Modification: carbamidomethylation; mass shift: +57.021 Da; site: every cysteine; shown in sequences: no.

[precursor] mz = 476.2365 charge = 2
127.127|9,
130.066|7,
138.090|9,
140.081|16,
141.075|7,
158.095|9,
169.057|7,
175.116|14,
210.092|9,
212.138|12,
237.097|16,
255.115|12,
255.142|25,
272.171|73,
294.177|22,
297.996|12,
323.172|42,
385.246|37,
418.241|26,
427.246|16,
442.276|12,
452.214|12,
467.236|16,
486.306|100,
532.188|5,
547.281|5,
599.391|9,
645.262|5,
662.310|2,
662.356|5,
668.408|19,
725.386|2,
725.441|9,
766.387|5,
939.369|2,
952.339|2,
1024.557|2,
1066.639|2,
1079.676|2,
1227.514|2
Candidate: QGS[Phospho]ITLPR
Confidence: 50%
Alternatives: QGS[Phospho]LTLPR (prob. 50%)
The sequence fits with Ile and with Leu.
Precursor neutral mass: 950.458 Da
Peak identities, assuming the first: 486.306 y4, 272.171 y2, 255.142 y2-NH3, 668.408 y6-H3PO4, 427.246 p-H3PO4^2+, 467.236 p-H2O^2+, 175.116 y1, 158.095 a2, 599.391 y5, 725.441 y7-H3PO4, 766.387 y6

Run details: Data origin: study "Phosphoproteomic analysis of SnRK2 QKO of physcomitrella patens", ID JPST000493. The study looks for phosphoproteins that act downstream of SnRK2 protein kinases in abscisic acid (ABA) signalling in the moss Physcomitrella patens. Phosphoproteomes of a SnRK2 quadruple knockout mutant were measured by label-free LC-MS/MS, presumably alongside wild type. Experimental condition: organism: Physcomitrella patens. Enzyme used for proteolysis: trypsin. Recorded on TripleTOF 5600.